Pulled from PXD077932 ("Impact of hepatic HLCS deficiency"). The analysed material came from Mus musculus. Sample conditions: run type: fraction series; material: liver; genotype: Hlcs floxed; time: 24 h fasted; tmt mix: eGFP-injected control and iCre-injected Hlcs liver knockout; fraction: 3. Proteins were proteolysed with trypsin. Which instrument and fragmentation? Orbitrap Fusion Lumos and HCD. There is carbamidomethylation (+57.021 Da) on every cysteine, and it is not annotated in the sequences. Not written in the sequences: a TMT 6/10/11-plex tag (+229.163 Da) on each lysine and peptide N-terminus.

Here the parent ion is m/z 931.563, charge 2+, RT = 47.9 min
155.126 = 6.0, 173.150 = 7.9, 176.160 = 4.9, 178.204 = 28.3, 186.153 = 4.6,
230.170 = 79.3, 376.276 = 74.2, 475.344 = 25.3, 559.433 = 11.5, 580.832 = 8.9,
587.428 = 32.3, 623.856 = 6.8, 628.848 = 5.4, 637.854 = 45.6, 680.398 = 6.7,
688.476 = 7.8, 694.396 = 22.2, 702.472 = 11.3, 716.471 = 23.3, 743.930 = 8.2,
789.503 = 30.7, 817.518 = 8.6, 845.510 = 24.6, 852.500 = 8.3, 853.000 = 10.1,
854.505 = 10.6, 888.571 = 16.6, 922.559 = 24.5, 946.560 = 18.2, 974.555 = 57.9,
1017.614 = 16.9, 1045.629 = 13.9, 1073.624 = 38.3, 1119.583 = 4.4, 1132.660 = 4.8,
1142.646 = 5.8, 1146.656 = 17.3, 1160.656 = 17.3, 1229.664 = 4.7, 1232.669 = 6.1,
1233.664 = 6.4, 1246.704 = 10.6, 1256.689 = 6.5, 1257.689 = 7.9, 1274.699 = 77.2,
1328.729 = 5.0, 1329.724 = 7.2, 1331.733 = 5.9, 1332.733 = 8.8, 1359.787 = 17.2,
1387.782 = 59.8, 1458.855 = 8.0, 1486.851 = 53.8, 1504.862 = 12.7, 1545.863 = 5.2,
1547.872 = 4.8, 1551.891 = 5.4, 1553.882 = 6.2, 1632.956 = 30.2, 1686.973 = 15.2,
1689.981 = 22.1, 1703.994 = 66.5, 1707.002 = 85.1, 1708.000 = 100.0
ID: KEEEVSNLVK - 99%
PTMs: only the fixed ones; Elemental formula: C74[13C]12H147N16[15N]3O25; Monoisotopic mass: 1861.1129 Da; Explained intensity: 64%; Bonds covered: 9 of 9; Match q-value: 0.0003; Protein: Peroxisomal trans-2-enoyl-CoA reductase (Pecr, Q99MZ7); Location: 83-92; Order not fixed by the main ion series: none
Identified fragments: 230.170 (whole tag), 376.276 (y1), 475.344 (y2), 559.433 (a1), 580.832 (b6^2), 587.428 (b1), 628.848 (b7-H2O^2), 637.854 (b7^2), 688.476 (a2), 694.396 (b8^2), 702.472 (y4), 716.471 (b2), 743.930 (b9^2), 789.503 (y5), 817.518 (a3), 845.510 (b3), 888.571 (y6), 922.559 (p-H2O^2), 946.560 (a4), 974.555 (b4), 1017.614 (y7), 1045.629 (a5), 1073.624 (b5), 1132.660 (a6), 1142.646 (b6-H2O), 1146.656 (y8), 1160.656 (b6), 1246.704 (a7), 1256.689 (b7-H2O), 1257.689 (b7-H2O M+1), 1274.699 (b7), 1359.787 (a8), 1387.782 (b8), 1458.855 (a9), 1486.851 (b9)